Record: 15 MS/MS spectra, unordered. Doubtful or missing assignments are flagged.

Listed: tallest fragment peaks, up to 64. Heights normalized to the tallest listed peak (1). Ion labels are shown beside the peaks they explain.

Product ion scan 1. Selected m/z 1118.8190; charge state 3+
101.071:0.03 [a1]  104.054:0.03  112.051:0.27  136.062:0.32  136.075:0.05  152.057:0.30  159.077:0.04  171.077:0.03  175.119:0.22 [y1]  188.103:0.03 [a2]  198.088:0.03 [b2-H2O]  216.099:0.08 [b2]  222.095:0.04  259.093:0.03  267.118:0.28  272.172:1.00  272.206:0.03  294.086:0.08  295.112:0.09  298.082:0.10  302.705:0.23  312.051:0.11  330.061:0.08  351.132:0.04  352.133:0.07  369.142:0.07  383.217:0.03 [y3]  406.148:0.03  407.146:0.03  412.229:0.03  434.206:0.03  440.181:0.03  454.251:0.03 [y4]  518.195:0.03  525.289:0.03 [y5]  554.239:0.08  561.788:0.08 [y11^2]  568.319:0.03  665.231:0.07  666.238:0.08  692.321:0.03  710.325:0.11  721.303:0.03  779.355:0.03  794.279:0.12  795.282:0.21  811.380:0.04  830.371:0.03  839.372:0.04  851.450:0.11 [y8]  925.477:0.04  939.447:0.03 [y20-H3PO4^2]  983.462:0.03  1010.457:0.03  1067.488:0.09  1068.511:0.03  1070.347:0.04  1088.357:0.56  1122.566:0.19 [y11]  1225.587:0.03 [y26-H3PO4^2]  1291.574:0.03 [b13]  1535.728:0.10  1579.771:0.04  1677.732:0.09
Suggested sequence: QSSTASDESVEAVSPTSS(ph)AGGTDPSSPTQAAAHR at M+1 - speculative, 25%; QSSTASDESVEAVSPTSSAGGT(ph)DPSSPTQAAAHR at M+1 - speculative, 20%; QSSTASDESVEAVSPTS(ph)SAGGTDPSSPTQAAAHR at M+1 - speculative, 20%; QSSTASDESVEAVS(ph)PTSSAGGTDPSSPTQAAAHR at M+1 - speculative, 10%
Same sequence; the site is what is uncertain.

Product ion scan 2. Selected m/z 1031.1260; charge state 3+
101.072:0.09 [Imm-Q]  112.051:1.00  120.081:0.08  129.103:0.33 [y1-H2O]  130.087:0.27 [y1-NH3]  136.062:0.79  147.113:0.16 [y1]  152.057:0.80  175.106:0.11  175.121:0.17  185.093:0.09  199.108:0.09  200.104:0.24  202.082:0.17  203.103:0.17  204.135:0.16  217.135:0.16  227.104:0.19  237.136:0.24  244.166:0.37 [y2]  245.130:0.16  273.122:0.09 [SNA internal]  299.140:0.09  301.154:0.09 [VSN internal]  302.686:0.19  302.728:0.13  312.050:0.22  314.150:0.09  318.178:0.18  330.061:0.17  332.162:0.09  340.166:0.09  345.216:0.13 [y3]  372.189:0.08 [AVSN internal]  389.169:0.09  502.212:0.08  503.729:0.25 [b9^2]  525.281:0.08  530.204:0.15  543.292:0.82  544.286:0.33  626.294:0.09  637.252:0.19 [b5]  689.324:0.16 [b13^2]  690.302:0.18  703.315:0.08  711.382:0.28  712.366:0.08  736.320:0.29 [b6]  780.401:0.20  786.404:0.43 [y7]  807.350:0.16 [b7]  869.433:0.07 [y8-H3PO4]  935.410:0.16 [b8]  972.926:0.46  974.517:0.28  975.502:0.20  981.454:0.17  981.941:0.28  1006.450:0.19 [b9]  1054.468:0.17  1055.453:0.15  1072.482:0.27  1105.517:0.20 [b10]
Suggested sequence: RNS(ph)AQVAQAVSNASAAQTNSST(ph)PTQDTPK at M+1 - tentative, 50%; RNS(ph)AQVAQAVSNASAAQTNS(ph)STPTQDTPK at M+1 - speculative, 10%; RNS(ph)AQVAQAVSNASAAQT(ph)NSSTPTQDTPK at M+1 - speculative, 10%; RNS(ph)AQVAQAVSNASAAQTNSS(ph)TPTQDTPK at M+1 - speculative, 10%
Same sequence; the site is what is uncertain.

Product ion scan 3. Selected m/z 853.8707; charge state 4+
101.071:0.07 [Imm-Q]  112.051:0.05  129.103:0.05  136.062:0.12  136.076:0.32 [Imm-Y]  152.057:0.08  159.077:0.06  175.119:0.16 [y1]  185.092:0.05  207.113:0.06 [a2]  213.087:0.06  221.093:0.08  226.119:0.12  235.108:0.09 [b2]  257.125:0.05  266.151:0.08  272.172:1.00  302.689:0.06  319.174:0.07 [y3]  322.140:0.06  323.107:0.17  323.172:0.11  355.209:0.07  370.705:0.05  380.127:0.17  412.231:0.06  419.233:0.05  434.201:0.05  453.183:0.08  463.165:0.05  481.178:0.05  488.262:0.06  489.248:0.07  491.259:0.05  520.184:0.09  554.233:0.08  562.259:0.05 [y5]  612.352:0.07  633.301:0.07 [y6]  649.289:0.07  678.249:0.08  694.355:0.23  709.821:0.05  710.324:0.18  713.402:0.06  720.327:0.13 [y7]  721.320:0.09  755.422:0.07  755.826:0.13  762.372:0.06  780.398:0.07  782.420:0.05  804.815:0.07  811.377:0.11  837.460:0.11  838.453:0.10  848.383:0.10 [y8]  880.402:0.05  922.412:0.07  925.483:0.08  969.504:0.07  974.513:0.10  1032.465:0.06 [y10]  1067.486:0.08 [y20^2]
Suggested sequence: YAT(ph)PPAPQPSTSRPPS(ph)GLDGQNPSQSAENGSR at M+1 - speculative, 20%; YAT(ph)PPAPQPS(ph)TSRPPSGLDGQNPSQSAENGSR at M+1 - speculative, 15%; YAT(ph)PPAPQPSTS(ph)RPPSGLDGQNPSQSAENGSR at M+1 - speculative, 15%; YAT(ph)PPAPQPST(ph)SRPPSGLDGQNPSQSAENGSR at M+1 - speculative, 10%
Same sequence; the site is what is uncertain.

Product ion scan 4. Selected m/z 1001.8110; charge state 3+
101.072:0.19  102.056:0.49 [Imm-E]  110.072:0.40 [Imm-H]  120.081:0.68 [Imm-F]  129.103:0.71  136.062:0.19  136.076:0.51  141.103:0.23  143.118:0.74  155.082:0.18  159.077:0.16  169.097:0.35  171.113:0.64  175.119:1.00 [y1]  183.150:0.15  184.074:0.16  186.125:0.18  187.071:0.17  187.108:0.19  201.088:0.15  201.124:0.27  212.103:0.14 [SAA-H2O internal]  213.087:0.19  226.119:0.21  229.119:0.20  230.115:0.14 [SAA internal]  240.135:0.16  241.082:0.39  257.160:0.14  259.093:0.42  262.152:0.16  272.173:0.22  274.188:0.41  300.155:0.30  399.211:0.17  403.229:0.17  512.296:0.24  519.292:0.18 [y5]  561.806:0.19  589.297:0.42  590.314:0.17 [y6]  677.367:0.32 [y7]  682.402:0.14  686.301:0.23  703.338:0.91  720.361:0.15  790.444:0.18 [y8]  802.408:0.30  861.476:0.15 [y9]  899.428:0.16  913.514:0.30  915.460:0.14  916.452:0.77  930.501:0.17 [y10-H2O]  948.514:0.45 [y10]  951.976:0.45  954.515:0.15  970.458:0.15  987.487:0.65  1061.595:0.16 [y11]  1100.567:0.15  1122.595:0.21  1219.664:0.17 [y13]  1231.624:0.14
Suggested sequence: S(ph)HSPSAESGFSAASGVSGVSAISAISAGSVTR at M+2 - tentative, 50%; SHS(ph)PSAESGFSAASGVSGVSAISAISAGSVTR at M+2 - speculative, 25%; SHSPS(ph)AESGFSAASGVSGVSAISAISAGSVTR at M+2 - speculative, 5%
Same sequence; the site is what is uncertain.
Protein match: BAG domain-containing protein (NCU01220, Q1K829)

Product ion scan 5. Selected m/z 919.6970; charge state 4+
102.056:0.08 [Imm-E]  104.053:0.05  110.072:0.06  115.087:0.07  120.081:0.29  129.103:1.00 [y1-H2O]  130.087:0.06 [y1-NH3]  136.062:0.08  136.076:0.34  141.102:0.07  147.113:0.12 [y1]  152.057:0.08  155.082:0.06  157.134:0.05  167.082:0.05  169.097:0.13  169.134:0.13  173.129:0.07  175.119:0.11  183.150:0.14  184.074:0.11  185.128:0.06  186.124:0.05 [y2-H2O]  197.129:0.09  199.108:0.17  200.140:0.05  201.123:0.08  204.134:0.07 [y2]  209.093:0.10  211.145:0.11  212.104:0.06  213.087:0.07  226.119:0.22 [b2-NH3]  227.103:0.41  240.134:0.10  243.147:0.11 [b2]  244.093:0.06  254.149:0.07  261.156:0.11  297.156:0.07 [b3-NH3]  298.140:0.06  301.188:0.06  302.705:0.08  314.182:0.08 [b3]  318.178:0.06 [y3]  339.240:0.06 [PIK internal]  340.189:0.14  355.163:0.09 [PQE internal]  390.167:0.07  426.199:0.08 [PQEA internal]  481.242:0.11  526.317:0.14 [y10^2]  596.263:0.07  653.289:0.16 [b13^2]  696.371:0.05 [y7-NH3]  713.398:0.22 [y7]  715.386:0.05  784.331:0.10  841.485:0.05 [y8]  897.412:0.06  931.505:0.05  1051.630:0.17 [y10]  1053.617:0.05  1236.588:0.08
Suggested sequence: NKASATDSANESESAAAKPQEAST(ph)PVPIKPQAVNGK at M+2 - speculative, 30%; NKASATDSANESESAAAKPQEAS(ph)TPVPIKPQAVNGK at M+2 - speculative, 15%; NKASATDSANESES(ph)AAAKPQ(deam)EASTPVPIKPQAVNGK at M+1 - speculative, 10%; NKASATDSANESES(ph)AAAKPQEASTPVPIKPQAVNGK at M+2 - speculative, 5%

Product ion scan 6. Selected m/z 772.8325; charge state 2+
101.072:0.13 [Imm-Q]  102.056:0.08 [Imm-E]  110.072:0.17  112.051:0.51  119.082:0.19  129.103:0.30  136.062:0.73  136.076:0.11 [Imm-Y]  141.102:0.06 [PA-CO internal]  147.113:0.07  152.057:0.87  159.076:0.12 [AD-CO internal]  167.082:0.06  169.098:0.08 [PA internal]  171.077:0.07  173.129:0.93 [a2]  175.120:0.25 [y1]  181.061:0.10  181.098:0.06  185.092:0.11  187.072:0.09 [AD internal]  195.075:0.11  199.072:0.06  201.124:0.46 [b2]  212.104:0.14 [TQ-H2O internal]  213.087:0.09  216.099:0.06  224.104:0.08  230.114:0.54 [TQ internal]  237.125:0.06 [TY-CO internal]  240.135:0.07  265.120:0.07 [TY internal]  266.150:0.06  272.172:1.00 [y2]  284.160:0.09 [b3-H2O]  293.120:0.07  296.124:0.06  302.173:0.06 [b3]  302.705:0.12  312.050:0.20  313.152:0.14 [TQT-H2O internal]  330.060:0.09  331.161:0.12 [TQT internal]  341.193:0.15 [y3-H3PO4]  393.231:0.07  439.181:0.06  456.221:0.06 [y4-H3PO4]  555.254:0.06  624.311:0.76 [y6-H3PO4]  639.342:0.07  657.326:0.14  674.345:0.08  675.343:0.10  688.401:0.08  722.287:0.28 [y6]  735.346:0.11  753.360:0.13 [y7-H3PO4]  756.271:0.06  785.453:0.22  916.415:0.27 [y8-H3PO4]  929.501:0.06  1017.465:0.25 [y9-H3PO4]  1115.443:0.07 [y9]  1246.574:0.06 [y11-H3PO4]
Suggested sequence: TVTQTYEPADS(ph)PR - speculative, 35%

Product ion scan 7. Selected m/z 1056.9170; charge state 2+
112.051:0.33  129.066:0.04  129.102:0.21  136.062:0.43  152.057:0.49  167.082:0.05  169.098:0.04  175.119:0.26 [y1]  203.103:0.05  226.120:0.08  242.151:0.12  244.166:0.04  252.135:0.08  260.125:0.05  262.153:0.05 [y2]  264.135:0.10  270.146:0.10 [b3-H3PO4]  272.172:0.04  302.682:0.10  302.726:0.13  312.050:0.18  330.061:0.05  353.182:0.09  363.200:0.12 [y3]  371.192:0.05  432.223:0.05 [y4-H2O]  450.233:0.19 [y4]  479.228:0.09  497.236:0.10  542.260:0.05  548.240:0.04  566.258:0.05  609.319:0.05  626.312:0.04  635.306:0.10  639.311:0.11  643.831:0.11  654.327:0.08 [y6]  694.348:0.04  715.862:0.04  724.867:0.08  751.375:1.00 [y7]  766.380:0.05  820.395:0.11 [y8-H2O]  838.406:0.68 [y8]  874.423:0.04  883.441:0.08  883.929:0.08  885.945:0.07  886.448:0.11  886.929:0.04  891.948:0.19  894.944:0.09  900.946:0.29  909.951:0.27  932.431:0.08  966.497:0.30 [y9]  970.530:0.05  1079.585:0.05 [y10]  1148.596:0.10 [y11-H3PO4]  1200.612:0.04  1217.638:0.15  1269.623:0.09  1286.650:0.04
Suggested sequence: S(ph)SLT(ph)SGSSS(ph)IKSPGFSTSR - speculative, 30%; SS(ph)LT(ph)SGSSS(ph)IKSPGFSTSR - speculative, 25%; S(ph)SLT(ph)SGSS(ph)SIKSPGFSTSR - speculative, 10%; SS(ph)LT(ph)SGSS(ph)SIKSPGFSTSR - speculative, 5%
Same sequence; the site is what is uncertain.

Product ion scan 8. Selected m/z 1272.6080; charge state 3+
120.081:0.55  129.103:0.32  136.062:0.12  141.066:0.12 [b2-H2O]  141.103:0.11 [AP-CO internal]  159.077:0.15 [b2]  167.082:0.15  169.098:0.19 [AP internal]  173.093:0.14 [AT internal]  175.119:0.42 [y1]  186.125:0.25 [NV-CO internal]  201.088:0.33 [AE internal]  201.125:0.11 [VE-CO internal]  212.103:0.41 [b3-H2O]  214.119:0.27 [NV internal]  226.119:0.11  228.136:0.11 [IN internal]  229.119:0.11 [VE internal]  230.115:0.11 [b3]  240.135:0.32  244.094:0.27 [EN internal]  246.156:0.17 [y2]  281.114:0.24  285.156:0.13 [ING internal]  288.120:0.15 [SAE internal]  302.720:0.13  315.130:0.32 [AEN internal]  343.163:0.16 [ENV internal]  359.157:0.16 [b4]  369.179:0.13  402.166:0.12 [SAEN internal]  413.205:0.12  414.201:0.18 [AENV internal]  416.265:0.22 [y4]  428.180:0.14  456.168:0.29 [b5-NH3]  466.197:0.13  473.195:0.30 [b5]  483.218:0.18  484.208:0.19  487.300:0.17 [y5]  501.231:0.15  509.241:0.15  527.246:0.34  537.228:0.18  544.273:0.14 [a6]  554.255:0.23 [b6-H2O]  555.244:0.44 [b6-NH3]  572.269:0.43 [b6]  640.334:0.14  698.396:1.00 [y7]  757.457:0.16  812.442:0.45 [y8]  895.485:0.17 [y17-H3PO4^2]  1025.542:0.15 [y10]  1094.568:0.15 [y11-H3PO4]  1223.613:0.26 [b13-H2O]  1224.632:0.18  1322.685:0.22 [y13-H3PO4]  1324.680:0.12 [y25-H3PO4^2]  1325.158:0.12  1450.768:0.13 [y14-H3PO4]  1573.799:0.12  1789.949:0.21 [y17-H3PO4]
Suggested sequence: ASAENVINGNVATDEEIEAPLEKVES(ph)NVNPNAGLAR at M+1 - good, 90%
Modified residues: phosphorylation on S26 | Calculated monoisotopic mass: 3813.8058 Da | Matched intensity: 69% | Protein match: 1-phosphatidylinositol 4-kinase (NCU10397, A7UWS6)

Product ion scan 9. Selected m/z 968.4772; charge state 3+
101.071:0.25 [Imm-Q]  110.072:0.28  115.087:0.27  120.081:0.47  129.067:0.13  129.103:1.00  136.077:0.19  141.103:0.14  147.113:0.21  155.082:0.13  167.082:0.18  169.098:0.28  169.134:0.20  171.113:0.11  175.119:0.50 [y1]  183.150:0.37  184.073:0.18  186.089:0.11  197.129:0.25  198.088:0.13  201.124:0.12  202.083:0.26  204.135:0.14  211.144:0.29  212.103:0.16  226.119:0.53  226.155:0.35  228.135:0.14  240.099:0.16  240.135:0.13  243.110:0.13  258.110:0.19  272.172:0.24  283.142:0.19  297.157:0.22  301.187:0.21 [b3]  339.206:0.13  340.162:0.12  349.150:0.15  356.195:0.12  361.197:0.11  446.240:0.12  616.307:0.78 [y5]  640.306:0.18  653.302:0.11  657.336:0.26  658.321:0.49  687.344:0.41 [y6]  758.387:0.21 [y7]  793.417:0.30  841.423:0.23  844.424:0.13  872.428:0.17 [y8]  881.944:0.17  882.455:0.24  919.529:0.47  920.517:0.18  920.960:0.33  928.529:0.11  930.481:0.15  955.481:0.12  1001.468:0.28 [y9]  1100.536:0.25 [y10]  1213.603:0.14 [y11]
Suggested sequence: KTATT(ph)PMLNPQALNQLVENAAPSQER at M+1 - tentative, 60%; KTAT(ph)TPMLNPQALNQLVENAAPSQER at M+1 - speculative, 20%
Same sequence; the site is what is uncertain.
Protein match: Phosphorus acquisition-controlling protein (nuc-1, P20824)

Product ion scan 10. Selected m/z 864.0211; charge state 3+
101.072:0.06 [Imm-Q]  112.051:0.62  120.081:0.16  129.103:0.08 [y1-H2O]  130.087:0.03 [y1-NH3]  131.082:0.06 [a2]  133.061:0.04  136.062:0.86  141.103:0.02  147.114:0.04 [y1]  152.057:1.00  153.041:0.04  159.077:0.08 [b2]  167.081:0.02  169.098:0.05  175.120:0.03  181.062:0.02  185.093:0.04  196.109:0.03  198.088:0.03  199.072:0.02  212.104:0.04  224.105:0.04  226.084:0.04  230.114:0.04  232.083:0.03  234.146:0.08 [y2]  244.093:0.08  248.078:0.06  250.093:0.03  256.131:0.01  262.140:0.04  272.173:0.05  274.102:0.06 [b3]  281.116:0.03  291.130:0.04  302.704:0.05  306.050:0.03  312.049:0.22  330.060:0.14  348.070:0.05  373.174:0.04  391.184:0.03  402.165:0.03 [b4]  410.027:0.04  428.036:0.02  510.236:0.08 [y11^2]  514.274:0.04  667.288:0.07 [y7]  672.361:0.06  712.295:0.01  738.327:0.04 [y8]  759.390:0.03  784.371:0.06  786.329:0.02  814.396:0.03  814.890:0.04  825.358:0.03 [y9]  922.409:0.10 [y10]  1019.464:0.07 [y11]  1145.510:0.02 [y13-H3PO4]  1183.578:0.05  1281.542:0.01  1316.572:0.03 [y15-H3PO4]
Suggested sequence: SADQSTAGDTQIGNGS(ph)PPSAGSSSDSK at M+1 - fair, 75%

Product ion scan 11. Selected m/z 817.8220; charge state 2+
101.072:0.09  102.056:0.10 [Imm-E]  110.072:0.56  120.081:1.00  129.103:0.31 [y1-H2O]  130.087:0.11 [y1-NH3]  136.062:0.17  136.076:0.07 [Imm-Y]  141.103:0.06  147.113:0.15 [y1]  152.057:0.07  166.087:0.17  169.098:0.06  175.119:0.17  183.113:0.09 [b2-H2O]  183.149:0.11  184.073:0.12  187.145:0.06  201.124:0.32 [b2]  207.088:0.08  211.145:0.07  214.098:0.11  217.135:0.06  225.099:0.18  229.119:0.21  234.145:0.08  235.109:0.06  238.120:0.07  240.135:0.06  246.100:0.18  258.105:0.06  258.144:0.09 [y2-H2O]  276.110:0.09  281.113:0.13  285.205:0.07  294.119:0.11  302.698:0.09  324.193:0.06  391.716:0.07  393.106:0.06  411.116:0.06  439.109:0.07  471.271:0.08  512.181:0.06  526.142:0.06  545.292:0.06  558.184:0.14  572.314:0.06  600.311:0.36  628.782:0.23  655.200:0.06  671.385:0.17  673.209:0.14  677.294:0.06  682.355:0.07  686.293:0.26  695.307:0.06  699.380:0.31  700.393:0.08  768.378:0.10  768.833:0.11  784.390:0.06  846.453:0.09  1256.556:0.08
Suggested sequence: TVMYIS(ph)MEYC(cam)EK at M+1 - tentative, 40%; TVMY(ph)ISMEYC(cam)EK at M+1 - speculative, 5%; TVMYISMEY(ph)C(cam)EK at M+1 - speculative, 5%
Same sequence; the site is what is uncertain.

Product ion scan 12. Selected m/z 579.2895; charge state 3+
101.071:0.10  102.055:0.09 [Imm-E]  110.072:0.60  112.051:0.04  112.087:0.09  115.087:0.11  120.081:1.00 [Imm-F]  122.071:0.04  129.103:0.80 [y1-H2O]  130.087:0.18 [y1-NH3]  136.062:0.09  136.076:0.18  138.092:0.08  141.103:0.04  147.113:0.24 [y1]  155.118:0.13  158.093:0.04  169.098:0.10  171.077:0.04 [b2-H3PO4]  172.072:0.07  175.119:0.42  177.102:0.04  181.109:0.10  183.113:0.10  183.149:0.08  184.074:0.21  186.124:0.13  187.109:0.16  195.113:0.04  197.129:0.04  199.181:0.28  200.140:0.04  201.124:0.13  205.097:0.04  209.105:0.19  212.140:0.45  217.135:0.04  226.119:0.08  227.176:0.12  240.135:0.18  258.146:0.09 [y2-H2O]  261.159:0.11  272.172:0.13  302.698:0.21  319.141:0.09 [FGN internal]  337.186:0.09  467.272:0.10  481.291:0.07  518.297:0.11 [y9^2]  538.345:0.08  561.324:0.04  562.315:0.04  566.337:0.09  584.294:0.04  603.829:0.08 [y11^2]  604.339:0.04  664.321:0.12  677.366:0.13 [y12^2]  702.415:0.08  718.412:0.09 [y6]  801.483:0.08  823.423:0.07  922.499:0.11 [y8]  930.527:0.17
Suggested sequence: TS(ph)IFGNLGFGKKEEK at M+1 - fair, 80%; T(ph)SIFGNLGFGKKEEK at M+1 - speculative, 10%
Same sequence; the site is what is uncertain.
Protein match: PH domain-containing protein (NCU00935, Q7SFB2)

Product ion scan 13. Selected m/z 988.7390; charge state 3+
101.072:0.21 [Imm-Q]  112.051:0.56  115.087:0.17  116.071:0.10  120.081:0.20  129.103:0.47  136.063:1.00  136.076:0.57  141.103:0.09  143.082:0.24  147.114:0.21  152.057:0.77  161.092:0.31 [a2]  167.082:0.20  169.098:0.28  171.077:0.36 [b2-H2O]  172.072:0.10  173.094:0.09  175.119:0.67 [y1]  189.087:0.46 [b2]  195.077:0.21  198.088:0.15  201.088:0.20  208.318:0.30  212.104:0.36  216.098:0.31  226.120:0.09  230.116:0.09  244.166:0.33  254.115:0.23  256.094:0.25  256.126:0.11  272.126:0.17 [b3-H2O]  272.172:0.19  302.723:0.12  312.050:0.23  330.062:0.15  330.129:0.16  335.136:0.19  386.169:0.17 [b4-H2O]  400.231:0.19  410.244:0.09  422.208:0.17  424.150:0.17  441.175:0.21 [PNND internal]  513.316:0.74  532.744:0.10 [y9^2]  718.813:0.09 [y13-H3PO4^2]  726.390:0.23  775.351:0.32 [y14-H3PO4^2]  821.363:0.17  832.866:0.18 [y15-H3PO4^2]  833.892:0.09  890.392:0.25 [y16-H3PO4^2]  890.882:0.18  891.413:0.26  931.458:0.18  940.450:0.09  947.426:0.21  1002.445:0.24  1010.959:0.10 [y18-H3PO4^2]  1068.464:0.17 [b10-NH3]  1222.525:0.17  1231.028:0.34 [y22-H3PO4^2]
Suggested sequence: TSTNPNNDQLDDLS(ph)TDSSEEMGAERR at M+2 - speculative, 35%; TSTNPNNDQLDDLSTDS(ph)SEEMGAERR at M+2 - speculative, 25%; TSTNPNNDQLDDLST(ph)DSSEEMGAERR at M+2 - speculative, 20%
Same sequence; the site is what is uncertain.
Protein match: AP-3 complex subunit delta (NCU04652, Q1K6G3)

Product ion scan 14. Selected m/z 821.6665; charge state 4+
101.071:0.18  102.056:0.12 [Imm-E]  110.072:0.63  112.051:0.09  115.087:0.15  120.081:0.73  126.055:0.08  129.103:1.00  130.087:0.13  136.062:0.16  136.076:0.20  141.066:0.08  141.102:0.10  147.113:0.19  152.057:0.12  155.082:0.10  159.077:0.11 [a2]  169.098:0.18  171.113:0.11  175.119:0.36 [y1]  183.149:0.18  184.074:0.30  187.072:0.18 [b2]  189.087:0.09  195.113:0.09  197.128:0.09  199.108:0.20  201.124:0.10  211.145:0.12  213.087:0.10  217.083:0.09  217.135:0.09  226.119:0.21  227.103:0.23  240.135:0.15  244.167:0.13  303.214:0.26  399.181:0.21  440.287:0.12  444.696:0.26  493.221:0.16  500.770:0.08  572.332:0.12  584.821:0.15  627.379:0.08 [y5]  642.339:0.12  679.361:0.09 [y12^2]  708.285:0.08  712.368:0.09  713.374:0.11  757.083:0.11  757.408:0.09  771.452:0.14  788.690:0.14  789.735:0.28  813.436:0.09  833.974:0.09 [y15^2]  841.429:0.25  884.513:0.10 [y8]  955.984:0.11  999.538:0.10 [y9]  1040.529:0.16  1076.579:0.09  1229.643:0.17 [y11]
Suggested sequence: ADLPEPES(ph)PKALATDPIVKTEDIGSPLLER at M+2 - fair, 70%; ADLPEPESPKALAT(ph)DPIVKTEDIGSPLLER at M+2 - speculative, 20%
Same sequence; the site is what is uncertain.
Protein match: Ribonucleoside-diphosphate reductase large chain (rnr-1, Q9UW15)

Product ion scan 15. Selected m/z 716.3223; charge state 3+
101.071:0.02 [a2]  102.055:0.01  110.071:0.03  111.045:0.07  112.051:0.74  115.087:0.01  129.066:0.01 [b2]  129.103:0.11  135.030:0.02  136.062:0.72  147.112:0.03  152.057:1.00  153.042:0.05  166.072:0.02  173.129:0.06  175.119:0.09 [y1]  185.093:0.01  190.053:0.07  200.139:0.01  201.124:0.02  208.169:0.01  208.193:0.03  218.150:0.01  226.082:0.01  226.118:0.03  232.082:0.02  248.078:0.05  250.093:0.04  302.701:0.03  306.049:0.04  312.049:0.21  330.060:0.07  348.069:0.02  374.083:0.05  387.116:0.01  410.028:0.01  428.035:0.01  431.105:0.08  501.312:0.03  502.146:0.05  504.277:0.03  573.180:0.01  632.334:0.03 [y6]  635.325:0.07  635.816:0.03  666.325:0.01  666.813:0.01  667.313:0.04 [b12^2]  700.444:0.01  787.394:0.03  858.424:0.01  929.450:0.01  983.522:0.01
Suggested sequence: GASTVRPM(ox)SRNC(cam)T(ph)TATSPR at M+1 - speculative, 15%; GASTVRPM(ox)SRNC(cam)TTATS(ph)PR at M+1 - speculative, 15%; GAS(ph)TVRPM(ox)SRNC(cam)TTATSPR at M+1 - speculative, 5%
Same sequence; the site is what is uncertain.

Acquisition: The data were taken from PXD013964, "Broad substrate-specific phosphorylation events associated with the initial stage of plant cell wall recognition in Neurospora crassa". Sampled organism(s): Neurospora crassa. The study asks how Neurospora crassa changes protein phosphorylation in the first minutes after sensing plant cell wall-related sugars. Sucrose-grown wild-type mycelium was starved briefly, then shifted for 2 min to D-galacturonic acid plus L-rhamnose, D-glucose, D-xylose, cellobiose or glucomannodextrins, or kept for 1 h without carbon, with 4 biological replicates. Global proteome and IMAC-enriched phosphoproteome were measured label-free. Proteins were proteolysed with trypsin. Instrument = Q Exactive.